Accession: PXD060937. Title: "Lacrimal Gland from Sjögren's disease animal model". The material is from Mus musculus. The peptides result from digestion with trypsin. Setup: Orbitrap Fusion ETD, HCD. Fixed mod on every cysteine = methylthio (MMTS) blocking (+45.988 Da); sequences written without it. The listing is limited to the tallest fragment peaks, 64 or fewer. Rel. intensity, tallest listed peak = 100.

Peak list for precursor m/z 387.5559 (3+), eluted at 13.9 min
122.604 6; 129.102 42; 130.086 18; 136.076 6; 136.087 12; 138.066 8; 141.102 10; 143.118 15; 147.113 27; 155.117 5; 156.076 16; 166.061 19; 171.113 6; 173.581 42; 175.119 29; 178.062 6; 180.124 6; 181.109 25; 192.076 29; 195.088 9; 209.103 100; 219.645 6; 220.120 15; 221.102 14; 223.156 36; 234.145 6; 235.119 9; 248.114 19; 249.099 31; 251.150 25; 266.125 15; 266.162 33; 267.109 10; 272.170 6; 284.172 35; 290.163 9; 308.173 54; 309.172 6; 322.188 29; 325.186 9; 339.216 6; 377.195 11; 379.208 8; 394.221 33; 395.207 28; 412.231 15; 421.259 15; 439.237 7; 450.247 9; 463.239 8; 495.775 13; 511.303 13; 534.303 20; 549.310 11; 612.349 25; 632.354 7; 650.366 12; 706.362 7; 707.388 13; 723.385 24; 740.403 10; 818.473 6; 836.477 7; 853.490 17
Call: VAHIQTVQHK
Certainty: confident, 99%
Calculated monoisotopic mass: 1159.6462 Da; Precursor error: -0.3 ppm; Protein: Long-chain specific acyl-CoA dehydrogenase, mitochondrial (Acadl, P51174); Neutral mass: 1159.646 Da
Assigned peaks:
129.10	y1-H2O
130.09	y1-NH3
143.12	a2
147.11	y1
171.11	b2
266.16	y2-H2O
284.17	y2
290.16	b3-H2O
308.17	b3
322.19	AHI internal
379.21	HIQ internal
394.22	y3-H2O
395.21	y3-NH3
412.23	y3
421.26	b4
450.25	AHIQ internal
495.78	y8(2+)
511.30	y4
549.31	b5
612.35	y5
632.35	b6-H2O
650.37	b6
723.39	y6-NH3
740.40	y6
836.48	y7-NH3
853.49	y7